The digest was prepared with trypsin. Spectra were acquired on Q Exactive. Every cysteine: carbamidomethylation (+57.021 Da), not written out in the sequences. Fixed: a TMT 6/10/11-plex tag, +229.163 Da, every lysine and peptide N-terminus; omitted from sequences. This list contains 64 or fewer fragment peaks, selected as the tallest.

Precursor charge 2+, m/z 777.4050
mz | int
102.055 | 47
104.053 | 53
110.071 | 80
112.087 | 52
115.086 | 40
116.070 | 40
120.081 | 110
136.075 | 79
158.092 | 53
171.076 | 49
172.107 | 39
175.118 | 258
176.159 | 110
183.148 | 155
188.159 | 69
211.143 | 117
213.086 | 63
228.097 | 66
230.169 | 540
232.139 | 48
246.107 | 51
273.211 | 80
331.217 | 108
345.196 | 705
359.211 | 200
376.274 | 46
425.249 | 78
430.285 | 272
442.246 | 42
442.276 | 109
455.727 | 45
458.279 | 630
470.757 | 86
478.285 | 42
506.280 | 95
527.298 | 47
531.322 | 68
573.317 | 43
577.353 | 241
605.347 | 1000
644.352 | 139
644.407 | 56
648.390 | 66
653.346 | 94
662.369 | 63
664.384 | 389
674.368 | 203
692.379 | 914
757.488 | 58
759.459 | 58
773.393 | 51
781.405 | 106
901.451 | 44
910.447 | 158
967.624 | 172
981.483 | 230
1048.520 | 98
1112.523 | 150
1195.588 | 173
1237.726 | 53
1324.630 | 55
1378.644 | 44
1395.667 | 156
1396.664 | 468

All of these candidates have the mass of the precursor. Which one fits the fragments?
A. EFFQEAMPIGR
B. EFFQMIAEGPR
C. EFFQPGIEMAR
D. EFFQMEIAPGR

Option: A; peptide: EFFQEAMPIGR. Matched b and y ions: 16 for A, 9 for B, 9 for C and 10 for D.

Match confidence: very high, 99%
Assigned peaks: 175.118 [y1]; 232.139 [y2]; 442.276 [y4]; 573.317 [y5]; 644.352 [y6]; 773.393 [y7]; 901.451 [y8]; 1048.520 [y9]; 1195.588 [y10]; 359.211 [b1]; 506.280 [b2]; 653.346 [b3]; 781.405 [b4]; 910.447 [b5]; 981.483 [b6]; 1112.523 [b7]; 158.092 [y1-NH3]; 425.249 [y4-NH3]; 331.217 [a1]; 478.285 [a2]; 102.055 [imm. E]; 104.053 [imm. M]; 112.087 [imm. R-NH3]; 120.081 [imm. F]; 230.169 [cleaved tag]